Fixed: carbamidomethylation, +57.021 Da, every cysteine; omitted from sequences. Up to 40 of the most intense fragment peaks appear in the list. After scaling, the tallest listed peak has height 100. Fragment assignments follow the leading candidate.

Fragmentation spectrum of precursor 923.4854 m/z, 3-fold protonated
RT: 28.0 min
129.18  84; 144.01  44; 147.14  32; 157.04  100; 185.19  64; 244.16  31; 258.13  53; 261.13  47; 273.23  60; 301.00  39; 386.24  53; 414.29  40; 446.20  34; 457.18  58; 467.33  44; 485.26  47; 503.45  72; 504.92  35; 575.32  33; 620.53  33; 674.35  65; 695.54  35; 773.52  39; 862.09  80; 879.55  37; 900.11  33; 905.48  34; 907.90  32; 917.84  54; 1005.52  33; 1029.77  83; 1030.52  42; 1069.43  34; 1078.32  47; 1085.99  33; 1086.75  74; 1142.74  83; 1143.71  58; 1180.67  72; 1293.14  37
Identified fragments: y19^2+ = 1029.77 | y21^2+ = 1142.74 | y6 = 674.35 | b2 = 185.19 | parent-H2O^3+ = 917.84 | b5 = 386.24 | b6 = 485.26 | y2 = 261.13 | b6-H2O = 467.33 | y7 = 773.52 | y16^2+ = 879.55 | y25^2+ = 1293.14 | y4 = 446.20 | y5 = 575.32 | y26^3+ = 900.11 | y20^2+ = 1085.99 | y1 = 147.14
Rank 1: ALGSGVIINADKGYAVTNNHVVENANK
P(correct): 99%
Other candidates: none
PTMs: none
Mass error: +3.3 ppm
Bond coverage: 13 of 26
Observed mass: 2767.434 Da
Residues whose order the peaks leave open: G3-G5, N9-D11, K12-H20, N24-A25

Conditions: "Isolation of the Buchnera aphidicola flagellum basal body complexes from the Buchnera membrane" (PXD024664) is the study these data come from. The material is from Buchnera aphidicola str. APS (Acyrthosiphon pisum). Tests a procedure to isolate flagellum basal body complexes from the membrane of the aphid endosymbiont Buchnera aphidicola. Samples were taken at five successive purification steps (lysate, pH 10, first spin, third spin, final pellet) and analysed by proteomics to follow the enrichment of flagellum-related proteins. Experimental condition: strain: APS (symbiont of Acyrthosiphon pisum); material: Buchnera cells isolated from pea aphids; host: Acyrthosiphon pisum line LSR1, 4th instar. Digestion of the proteins employed trypsin. Measured on Orbitrap Fusion. MS2 resolution: low (0.5 m/z tolerance).